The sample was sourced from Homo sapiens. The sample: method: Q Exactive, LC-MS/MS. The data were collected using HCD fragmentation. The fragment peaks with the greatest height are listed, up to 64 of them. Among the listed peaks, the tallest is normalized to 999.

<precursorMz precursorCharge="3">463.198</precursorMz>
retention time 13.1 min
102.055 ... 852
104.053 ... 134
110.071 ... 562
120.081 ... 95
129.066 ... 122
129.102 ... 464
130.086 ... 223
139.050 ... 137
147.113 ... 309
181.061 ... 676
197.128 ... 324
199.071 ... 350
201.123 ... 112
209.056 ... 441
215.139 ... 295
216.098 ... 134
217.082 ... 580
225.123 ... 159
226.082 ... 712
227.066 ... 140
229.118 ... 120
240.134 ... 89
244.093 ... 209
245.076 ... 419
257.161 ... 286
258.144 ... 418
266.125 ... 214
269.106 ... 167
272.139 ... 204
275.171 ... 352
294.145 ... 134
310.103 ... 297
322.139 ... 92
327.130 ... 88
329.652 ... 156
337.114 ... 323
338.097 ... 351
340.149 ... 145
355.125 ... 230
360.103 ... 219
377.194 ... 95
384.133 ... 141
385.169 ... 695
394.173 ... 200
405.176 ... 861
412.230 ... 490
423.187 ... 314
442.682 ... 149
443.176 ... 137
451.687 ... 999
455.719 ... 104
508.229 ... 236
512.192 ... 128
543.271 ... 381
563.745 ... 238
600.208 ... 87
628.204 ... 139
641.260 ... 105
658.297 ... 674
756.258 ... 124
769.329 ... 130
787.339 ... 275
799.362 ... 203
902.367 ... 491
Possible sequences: {"ENELDEDMHQK": "99%"}
Formula: C55H86N16O24S; Monoisotopic mass: 1386.5722 Da; Taxon: Homo sapiens; Observed mass: 1386.572 Da; Residues whose order the peaks leave open: E1-N2
Fragment annotation: 147.113 = y1, 275.171 = y2, 412.230 = y3, 543.271 = y4, 272.139 = y4++, 658.297 = y5, 329.652 = y5++, 787.339 = y6, 394.173 = y6++, 902.367 = y7, 451.687 = y7++, 508.229 = y8++, 244.093 = b2, 129.102 = y1-H2O, 130.086 = y1-NH3, 257.161 = y2-H2O, 258.144 = y2-NH3, 769.329 = y6-H2O, 385.169 = y6-H2O++, 442.682 = y7-H2O++, 443.176 = y7-NH3++, 563.745 = y9-H2O++, 226.082 = b2-H2O, 227.066 = b2-NH3, 355.125 = b3-H2O, 102.055 = a1, 216.098 = a2, 201.123 = LD-CO internal, 217.082 = DE-CO internal, 229.118 = LD internal, 245.076 = DE internal, 266.125 = HQ internal, 269.106 = MH internal, 360.103 = DED internal, 384.133 = DMH internal, 512.192 = DMHQ internal, 104.053 = immonium M, 110.071 = immonium H